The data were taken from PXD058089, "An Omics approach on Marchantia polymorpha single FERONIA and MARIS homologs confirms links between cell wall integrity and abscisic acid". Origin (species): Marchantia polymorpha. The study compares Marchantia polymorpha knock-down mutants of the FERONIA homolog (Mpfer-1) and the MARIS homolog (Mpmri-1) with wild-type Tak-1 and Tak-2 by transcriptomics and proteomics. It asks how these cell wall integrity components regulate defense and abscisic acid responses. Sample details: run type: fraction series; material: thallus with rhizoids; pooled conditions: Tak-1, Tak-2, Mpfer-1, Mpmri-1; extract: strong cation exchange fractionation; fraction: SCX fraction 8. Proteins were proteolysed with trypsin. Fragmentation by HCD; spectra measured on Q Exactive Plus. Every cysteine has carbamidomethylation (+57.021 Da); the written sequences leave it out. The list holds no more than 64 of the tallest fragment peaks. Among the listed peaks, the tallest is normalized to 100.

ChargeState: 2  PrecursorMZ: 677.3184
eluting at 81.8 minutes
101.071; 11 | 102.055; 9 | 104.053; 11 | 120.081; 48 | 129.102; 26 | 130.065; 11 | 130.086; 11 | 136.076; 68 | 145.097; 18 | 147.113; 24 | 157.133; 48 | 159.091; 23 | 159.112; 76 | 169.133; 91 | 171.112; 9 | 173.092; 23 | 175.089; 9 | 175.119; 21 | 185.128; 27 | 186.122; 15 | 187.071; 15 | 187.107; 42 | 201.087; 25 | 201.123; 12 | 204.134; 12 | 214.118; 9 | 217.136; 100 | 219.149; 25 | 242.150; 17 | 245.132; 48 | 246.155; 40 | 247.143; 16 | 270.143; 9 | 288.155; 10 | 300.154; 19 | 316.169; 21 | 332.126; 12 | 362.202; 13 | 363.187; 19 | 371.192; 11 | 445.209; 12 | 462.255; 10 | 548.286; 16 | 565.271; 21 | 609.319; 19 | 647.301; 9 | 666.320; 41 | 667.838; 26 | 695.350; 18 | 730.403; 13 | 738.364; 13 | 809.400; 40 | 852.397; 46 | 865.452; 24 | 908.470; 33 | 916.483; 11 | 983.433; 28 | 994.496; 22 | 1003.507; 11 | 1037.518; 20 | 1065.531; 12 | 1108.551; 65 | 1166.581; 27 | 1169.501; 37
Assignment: ALGEMWTGFDAR
Match confidence: confident
Modifications: none | Molecular formula: C60H88N16O18S | Calculated monoisotopic mass: 1352.6183 Da | Error: +2.9 ppm | Intensity explained: 27% | Bonds covered: 8 of 11 | From protein: Protein kinase domain-containing protein (AXG93_2899s1150, A0A176VE64) | Residues: 372-383 | Organism: Marchantia polymorpha | Precursor neutral mass: 1352.622 Da | Residues the ladder does not order: A1-L2, G8-D10
Peak annotations: 175.12: y1+, 246.16: y2+, 565.27: y5+, 666.32: y6+, 852.40: y7+, 983.43: y8+, 1169.50: y10+, 185.13: b2+, 242.15: b3+, 371.19: b4+, 157.13: a2+, 300.15: internal LGE, 102.06: imm(E), 104.05: imm(M), 120.08: imm(F), 159.09: imm(W)